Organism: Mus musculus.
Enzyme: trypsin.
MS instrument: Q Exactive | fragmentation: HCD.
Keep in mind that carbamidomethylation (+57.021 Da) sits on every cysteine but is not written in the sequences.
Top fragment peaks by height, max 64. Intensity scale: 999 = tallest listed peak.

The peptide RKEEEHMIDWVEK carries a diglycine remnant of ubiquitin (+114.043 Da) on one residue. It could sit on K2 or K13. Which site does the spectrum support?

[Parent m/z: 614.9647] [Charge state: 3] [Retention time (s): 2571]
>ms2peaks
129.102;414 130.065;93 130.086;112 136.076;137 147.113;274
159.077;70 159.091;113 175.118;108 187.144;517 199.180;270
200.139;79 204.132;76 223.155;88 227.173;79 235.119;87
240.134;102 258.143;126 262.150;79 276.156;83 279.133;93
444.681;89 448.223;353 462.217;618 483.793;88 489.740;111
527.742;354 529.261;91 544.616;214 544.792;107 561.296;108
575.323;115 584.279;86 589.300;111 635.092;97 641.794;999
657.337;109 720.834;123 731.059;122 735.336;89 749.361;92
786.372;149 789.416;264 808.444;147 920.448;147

There is a fit between y1 at 147.113, b6++ at 462.217 and b7++ at 527.742 and K2, and none between y1 at 147.113, b6++ at 462.217 and b7++ at 527.742 and K13. K2 bears the modification, and the peptide is RK[GG]EEEHMIDWVEK.

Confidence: 0.99
Interpreted peaks: 641.794 (b9++); 462.217 (b6++); 129.102 (y1-H2O); 527.742 (b7++); 147.113 (y1); 789.416 (y6); 786.372 (b5); 920.448 (y7); 258.143 (y2-H2O); 159.091 (imm W); 130.086 (y1-NH3); 657.337 (b4); 561.296 (y4); 529.261 (y8++); 584.279 (b8++); 276.156 (y2)